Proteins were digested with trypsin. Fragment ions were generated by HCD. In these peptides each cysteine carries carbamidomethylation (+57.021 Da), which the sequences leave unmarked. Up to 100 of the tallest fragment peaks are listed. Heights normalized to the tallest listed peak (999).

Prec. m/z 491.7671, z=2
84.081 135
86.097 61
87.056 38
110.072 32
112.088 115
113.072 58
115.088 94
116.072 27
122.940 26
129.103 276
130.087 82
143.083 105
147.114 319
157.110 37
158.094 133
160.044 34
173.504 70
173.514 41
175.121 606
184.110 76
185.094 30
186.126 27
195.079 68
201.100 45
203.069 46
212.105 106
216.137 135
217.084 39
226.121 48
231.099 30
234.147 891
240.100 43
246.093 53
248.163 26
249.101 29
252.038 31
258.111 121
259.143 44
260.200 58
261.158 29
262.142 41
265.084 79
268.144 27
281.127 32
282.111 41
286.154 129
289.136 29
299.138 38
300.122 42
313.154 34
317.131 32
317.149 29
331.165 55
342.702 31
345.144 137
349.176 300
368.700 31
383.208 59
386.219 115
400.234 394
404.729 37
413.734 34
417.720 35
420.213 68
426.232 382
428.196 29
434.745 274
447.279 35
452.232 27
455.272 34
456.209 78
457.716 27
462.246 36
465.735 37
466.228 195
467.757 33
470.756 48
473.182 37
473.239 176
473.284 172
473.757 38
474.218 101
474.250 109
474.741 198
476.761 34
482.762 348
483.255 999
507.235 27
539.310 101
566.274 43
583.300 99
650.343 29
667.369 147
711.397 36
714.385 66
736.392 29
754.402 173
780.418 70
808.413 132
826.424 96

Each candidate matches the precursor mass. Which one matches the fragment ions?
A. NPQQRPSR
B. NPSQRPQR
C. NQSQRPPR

B (NPSQRPQR).

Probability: 0.99
Assignments: 175.121 = y1, 400.234 = y3, 342.702 = y5++, 386.219 = y6++, 434.745 = y7++, 212.105 = b2, 299.138 = b3, 583.300 = b5, 808.413 = b7, 157.110 = y1-H2O, 158.094 = y1-NH3, 286.154 = y2-NH3, 383.208 = y3-NH3, 539.310 = y4-NH3, 667.369 = y5-NH3, 754.402 = y6-NH3, 426.232 = y7-NH3++, 195.079 = b2-NH3, 281.127 = b3-H2O, 282.111 = b3-NH3, 566.274 = b5-NH3, 87.056 = a1, 184.110 = a2, 780.418 = a7, 482.762 = precursor-H2O++, 483.255 = precursor-NH3++, 185.094 = PS internal, 226.121 = PQ internal, 313.154 = PSQ internal, 112.088 = R-NH3 immonium